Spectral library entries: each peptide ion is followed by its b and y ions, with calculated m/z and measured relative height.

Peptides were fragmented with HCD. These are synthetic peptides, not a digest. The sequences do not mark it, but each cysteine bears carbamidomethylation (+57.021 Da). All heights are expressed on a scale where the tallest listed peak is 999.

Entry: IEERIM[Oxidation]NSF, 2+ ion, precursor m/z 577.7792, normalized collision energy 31
1041.467|999 "y8"
989.472|368 "b8"
912.424|976 "y7"
902.440|805 "b7"
788.397|818 "b6"
528.278|622 "b4"
495.240|328 "b8²⁺"
253.118|836 "y2"
243.134|830 "b2"
166.086|959 "y1"

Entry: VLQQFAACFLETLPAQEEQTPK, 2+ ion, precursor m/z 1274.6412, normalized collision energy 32
1932.937|50 "y17"
1861.900|70 "y16"
1790.863|75 "y15"
1630.832|88 "y14"
1483.764|130 "y13"
1370.680|193 "y12"
1307.645|17 "b11"
1241.637|204 "y11"
1178.603|53 "b10"
1140.589|193 "y10"
1065.519|67 "b9"
1027.505|999 "y9"
930.453|38 "y8"
918.450|61 "b8"
859.416|58 "y7"
758.420|93 "b7"
742.386|12 "y13²⁺"
731.357|70 "y6"
687.382|96 "b6"
616.345|95 "b5"
602.314|97 "y5"
473.272|63 "y4"
469.277|79 "b4"
345.213|73 "y3"
341.218|95 "b3"
244.166|157 "y2"
213.160|39 "b2"
147.113|26 "y1"

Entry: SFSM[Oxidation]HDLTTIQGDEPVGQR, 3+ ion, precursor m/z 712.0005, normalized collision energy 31
1036.440|191 "b9"
985.470|525 "y9"
935.393|57 "b8"
857.411|999 "y8"
834.345|174 "b7"
800.390|221 "y7"
721.261|127 "b6"
685.363|432 "y6"
556.320|780 "y5"
459.267|47 "y4"
360.199|225 "y3"
278.664|181 "y5²⁺"
175.119|244 "y1"

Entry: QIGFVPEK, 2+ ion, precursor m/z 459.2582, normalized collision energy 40
676.366|96 "y6"
619.345|27 "y5"
472.277|147 "y4"
373.208|999 "y3"
299.171|34 "b3"
276.155|147 "y2"
242.150|37 "b2"
147.113|431 "y1"

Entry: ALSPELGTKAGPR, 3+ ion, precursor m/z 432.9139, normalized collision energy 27
1025.574|9 "y10"
1025.563|9 "b11"
928.521|70 "y9"
799.478|143 "y8"
686.394|228 "y7"
629.373|43 "y6"
613.349|23 "y12²⁺"
556.807|999 "y11²⁺"
528.325|37 "y5"
513.291|647 "y10²⁺"
513.285|647 "b11²⁺"
498.256|6 "b5"
464.764|100 "y9²⁺"
400.243|172 "y8²⁺"
400.230|172 "y4"
343.701|23 "y7²⁺"
329.193|42 "y3"
315.190|7 "y6²⁺"
272.160|45 "b3"
264.666|3 "y5²⁺"
185.128|189 "b2"
175.119|6 "y1"